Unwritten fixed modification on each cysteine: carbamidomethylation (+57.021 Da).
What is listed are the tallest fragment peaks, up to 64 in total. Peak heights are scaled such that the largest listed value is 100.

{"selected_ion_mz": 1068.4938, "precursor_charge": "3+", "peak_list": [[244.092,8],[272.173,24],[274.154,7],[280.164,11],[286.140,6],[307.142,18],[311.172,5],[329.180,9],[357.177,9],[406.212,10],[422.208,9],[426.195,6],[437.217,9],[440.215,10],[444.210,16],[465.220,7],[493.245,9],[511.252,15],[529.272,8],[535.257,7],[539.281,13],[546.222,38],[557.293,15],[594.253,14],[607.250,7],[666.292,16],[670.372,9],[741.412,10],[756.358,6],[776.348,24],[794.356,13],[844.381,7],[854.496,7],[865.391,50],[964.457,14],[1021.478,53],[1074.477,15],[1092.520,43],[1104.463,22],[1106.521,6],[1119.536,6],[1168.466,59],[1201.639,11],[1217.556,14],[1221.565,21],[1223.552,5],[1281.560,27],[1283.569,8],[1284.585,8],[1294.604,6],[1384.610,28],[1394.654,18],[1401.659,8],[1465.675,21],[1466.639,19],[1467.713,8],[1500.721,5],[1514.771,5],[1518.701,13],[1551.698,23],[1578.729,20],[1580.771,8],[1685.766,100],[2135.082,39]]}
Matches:
1) EGVATAPDFADPLSFPGFYEAGVAQMEVCK - 0.99
Modified residues: only the fixed ones
Elemental formula: C144H211N33O46S2
Explained intensity: 52%
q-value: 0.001
Protein's organism: Danio rerio
Fragment assignments: 307.142 = y2, 406.212 = y3, 535.257 = y4, 666.292 = y5, 794.356 = y6, 865.391 = y7, 964.457 = y8, 1021.478 = y9, 511.252 = y9 2+, 1092.520 = y10, 1221.565 = y11, 1384.610 = y12, 1685.766 = y15, 286.140 = b3, 357.177 = b4, 529.272 = b6, 1074.477 = b11, 1284.585 = b13, 1518.701 = b15, 776.348 = y6-H2O, 1223.552 = y22-NH3 2+, 440.215 = b5-H2O, 1500.721 = b15-H2O, 329.180 = a4, 546.222 = int PDFAD, 594.253 = int PGFYE

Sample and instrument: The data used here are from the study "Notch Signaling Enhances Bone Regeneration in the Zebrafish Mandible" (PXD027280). The analysed material came from Danio rerio. Sample details: material: regenerating mandible tissue. For digestion, trypsin was used. Instrument used: Q Exactive HF. Fragment m/z values are singly charged equivalents where a charge could be assigned, and as recorded otherwise.